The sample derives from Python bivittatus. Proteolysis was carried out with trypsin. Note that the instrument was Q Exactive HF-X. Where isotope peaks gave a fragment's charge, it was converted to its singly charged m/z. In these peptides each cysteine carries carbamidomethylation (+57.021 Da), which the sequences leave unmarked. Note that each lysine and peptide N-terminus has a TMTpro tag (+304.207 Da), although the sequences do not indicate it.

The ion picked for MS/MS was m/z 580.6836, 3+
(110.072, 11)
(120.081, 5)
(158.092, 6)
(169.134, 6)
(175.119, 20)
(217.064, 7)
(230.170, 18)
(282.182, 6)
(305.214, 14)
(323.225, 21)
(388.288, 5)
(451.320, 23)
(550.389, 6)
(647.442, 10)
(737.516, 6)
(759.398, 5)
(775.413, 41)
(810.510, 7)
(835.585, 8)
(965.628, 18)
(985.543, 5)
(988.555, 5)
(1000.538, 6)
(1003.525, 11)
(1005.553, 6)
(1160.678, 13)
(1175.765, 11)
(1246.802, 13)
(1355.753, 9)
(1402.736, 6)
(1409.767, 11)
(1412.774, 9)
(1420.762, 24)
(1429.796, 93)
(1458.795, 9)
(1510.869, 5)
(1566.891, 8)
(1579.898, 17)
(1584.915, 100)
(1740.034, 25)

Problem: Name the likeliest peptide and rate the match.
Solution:
1. KVEPLAMTSR - secure

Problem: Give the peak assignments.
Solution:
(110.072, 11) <?>
(120.081, 5) <?>
(158.092, 6) <y1-NH3>
(169.134, 6) <?>
(175.119, 20) <y1>
(217.064, 7) <?>
(230.170, 18) <?>
(282.182, 6) <internal PLA>
(305.214, 14) <tag ion>
(323.225, 21) <?>
(388.288, 5) <?>
(451.320, 23) <?>
(550.389, 6) <?>
(647.442, 10) <?>
(737.516, 6) <b1>
(759.398, 5) <?>
(775.413, 41) <y7>
(810.510, 7) <?>
(835.585, 8) <?>
(965.628, 18) <b3>
(985.543, 5) <?>
(988.555, 5) <?>
(1000.538, 6) <?>
(1003.525, 11) <y9>
(1005.553, 6) <?>
(1160.678, 13) <?>
(1175.765, 11) <b5>
(1246.802, 13) <b6>
(1355.753, 9) <?>
(1402.736, 6) <?>
(1409.767, 11) <?>
(1412.774, 9) <?>
(1420.762, 24) <?>
(1429.796, 93) <?>
(1458.795, 9) <?>
(1510.869, 5) <?>
(1566.891, 8) <?>
(1579.898, 17) <?>
(1584.915, 100) <?>
(1740.034, 25) <precursor>

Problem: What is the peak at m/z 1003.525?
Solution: m/z 1003.525 corresponds to y9, i.e. the last 9 residues (VEPLAMTSR), charge 1+.

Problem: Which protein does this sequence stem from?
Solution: Elongation factor 1-delta (EEF1D, A0A9F5ITG7), residues 163 to 172.

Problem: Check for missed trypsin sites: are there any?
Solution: Uncut after K1; total 1.